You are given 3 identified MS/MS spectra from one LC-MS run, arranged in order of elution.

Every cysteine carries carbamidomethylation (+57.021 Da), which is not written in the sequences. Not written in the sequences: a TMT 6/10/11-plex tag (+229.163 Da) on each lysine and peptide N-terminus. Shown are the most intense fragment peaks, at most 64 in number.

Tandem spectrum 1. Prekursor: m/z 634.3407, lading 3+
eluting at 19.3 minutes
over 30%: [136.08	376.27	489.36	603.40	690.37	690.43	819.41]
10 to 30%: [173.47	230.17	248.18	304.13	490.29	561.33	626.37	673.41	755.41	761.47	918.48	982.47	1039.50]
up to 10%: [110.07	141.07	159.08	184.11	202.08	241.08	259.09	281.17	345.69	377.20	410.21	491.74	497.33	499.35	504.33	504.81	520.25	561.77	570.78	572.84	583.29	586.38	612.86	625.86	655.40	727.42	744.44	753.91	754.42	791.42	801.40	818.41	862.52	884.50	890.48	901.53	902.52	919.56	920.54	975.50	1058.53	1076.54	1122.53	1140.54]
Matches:
  M(+15.99)LAEEYGTASNIK	0.99
Backbone bonds with an ion: 12 of 12; From protein: Eukaryotic peptide chain release factor subunit 1-like protein (CTHT_0023060, G0S4P5); Residues whose order the peaks leave open: none
Assignments: immonium Y at 136.08, int GT-H2O at 141.07, int GT at 159.08, int SN at 202.08, whole tag at 230.17, int EE-H2O at 241.08, int EE at 259.09, y1 at 376.27, b1 at 377.20, y2 at 489.36, b2 at 490.29, b3-CH4SO at 497.33, b3 at 561.33, y3-NH3 at 586.38, y3 at 603.40, b4-CH4SO at 626.37, y4-NH3 at 673.41, b4 at 690.37, y4 at 690.43, y5-NH3 at 744.44, b5-CH4SO at 755.41, y5 at 761.47, a5 at 791.42, b5-H2O at 801.40, b5 at 819.41, y6 at 862.52, y7-H2O at 901.53, y7-NH3 at 902.52, b6-CH4SO at 918.48, b7-CH4SO at 975.50, b6 at 982.47, b7 at 1039.50, b8-CH4SO at 1076.54, b8-H2O at 1122.53, b8 at 1140.54

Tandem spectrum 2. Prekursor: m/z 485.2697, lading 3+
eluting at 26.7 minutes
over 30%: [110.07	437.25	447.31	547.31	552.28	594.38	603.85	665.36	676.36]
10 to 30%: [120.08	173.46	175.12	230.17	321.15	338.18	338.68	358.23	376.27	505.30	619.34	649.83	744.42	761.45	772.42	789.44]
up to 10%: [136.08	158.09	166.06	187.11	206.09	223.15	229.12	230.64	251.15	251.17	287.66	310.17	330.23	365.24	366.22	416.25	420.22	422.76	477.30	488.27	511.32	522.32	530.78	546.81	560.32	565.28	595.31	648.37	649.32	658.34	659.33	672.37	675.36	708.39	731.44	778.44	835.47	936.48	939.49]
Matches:
  QFNGLIDVYR	0.99
Backbone bonds with an ion: 9 of 9; From protein: ADP/ATP translocase (CTHT_0015330, G0S1Y8); Residues whose order the peaks leave open: none
Assignments: immonium F at 120.08, immonium Y at 136.08, y1-NH3 at 158.09, y1 at 175.12, int ID at 229.12, whole tag at 230.17, y2-NH3 at 321.15, a1 at 330.23, y2 at 338.18, b1 at 358.23, y3-NH3 at 420.22, y3 at 437.25, a2 at 477.30, b2-NH3 at 488.27, b2 at 505.30, y4 at 552.28, b3 at 619.34, b4-H2O at 658.34, b4-NH3 at 659.33, y5 at 665.36, b4 at 676.36, a5 at 761.45, b5-NH3 at 772.42, y6 at 778.44, b5 at 789.44, y7 at 835.47

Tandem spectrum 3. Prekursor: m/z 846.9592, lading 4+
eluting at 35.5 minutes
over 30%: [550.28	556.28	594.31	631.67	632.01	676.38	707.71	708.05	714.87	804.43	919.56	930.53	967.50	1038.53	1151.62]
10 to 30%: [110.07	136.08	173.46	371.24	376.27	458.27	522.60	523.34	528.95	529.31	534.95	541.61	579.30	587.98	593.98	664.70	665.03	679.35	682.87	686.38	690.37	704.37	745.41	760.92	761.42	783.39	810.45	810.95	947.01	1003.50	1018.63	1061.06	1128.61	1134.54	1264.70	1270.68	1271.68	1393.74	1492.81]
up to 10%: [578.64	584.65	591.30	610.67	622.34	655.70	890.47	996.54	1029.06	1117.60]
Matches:
  M(+15.99)RPEVEQELAHTLLVELLAYQFASPVR	0.99
Backbone bonds with an ion: 16 of 26; From protein: Fatty acid synthase subunit alpha (CTHT_0037740, G0S866); Residues whose order the peaks leave open: M1-L9, P25-R27
Assignments: immonium H at 110.07, immonium Y at 136.08, y3 at 371.24, y4 at 458.27, b11^3 at 522.60, y5 at 529.31, b12^3 at 556.28, b13^3 at 593.98, b13^3 M+1 at 594.31, b14^3 at 631.67, b14^3 M+1 at 632.01, b15^3 at 664.70, b15^3 M+1 at 665.03, y6 at 676.38, b9^2 at 679.35, b16^3 at 707.71, b16^3 M+1 at 708.05, b10^2 at 714.87, b17^3 at 745.41, b11^2 at 783.39, y7 at 804.43, b13^2 at 890.47, b14^2 at 947.01, y8 at 967.50, b15^2 at 996.54, y9 at 1038.53, b16^2 at 1061.06, b17^2 at 1117.60, y10 at 1151.62, y11 at 1264.70, y12 at 1393.74, y13 at 1492.81

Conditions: The sample analysed here came from Thermochaetoides thermophila. Sample details: strain: CGMCC 3.17990; material: mycelium; medium: CCM medium; time: 3 days growth; temperature: 30, 50 and 55 °C mixed in one TMT set; fraction: 15. The protease used was trypsin. Instrument: Q Exactive Plus; fragmentation: HCD.